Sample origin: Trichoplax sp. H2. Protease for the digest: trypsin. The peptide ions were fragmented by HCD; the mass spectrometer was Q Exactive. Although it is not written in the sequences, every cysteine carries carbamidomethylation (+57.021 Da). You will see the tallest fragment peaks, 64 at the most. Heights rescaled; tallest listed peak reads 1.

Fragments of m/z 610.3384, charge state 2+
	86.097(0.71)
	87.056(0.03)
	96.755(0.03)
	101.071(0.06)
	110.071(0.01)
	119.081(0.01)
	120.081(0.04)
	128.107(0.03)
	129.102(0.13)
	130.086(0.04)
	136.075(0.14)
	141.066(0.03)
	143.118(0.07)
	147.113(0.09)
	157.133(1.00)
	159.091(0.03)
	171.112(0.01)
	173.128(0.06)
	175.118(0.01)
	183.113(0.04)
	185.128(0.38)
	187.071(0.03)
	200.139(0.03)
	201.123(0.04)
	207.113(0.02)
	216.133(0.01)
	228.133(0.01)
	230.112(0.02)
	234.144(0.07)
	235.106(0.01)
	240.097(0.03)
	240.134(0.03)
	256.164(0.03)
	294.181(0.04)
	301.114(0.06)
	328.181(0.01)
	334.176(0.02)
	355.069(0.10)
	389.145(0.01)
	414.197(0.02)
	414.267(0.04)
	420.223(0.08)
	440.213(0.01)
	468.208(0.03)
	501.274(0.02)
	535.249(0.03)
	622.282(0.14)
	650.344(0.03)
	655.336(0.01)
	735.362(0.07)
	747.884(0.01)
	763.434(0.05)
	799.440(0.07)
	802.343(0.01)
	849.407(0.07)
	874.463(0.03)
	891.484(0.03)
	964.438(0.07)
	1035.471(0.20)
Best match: VTQQLNEIFK (99%)
Chemical formula: C55H90N14O17
Calculated monoisotopic mass: 1218.6608 Da
Share of listed intensity explained: 32%
Bond coverage: 6 of 9
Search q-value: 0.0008
Protein match: GMP reductase (TRIADDRAFT_63276, B3RVD3)
Observed mass: 1218.662 Da
Residues the ladder does not order: V1-T2, N6-I8
What each peak is: y1 (147.113), y2 (294.181), y5 (650.344), y6 (763.434), y7 (891.484), b2 (201.123), y1-H2O (129.102), y1-NH3 (130.086), y7-NH3 (874.463), y8-H2O^2+ (501.274), b2-H2O (183.113), b4-NH3 (440.213), a2 (173.128), imm(L/I) (86.097), imm(N) (87.056), imm(Q) (101.071), imm(F) (120.081)
Further peaks fit a co-eluting peptide: AIADNISDWSK, 2+, precursor 610.30. Ions: b2 (185.128), y2 (234.144), b3 (256.164), y3 (420.223), y4 (535.249), y5 (622.282), y6 (735.362), y7 (849.407), y8 (964.438), y9 (1035.471)